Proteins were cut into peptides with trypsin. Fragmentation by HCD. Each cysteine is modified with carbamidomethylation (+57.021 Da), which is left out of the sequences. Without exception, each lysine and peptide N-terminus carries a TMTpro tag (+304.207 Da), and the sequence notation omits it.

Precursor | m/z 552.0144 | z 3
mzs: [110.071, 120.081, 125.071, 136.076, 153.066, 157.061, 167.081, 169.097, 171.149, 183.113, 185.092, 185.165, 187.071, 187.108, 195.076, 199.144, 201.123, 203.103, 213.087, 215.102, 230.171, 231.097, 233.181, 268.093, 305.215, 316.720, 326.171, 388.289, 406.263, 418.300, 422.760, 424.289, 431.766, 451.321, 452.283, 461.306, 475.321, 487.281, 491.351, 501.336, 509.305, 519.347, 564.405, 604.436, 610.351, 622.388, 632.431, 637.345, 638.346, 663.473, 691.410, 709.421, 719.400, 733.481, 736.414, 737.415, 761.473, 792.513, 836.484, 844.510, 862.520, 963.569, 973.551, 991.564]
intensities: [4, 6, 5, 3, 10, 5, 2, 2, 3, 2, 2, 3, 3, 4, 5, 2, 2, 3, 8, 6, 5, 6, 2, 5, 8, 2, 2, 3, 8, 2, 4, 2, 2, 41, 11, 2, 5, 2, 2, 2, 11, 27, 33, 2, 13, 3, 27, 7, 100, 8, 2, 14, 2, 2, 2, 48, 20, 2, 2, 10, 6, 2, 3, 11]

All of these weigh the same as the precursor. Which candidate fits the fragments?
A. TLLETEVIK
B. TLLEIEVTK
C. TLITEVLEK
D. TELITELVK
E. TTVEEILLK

Candidate A: TLLETEVIK. Matching the b and y ions to the spectrum gives 10 for A, 5 for B, 7 for C, 7 for D and 3 for E.

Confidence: almost certain, 99%
Annotated peaks: 305.215 = cleaved tag, 406.263 = b1, 451.321 = y1, 491.351 = a2, 501.336 = b2-18, 519.347 = b2, 564.405 = y2, 604.436 = a3, 632.431 = b3, 663.473 = y3, 733.481 = a4, 761.473 = b4, 792.513 = y4, 844.510 = b5-18, 862.520 = b5, 963.569 = a6, 973.551 = b6-18, 991.564 = b6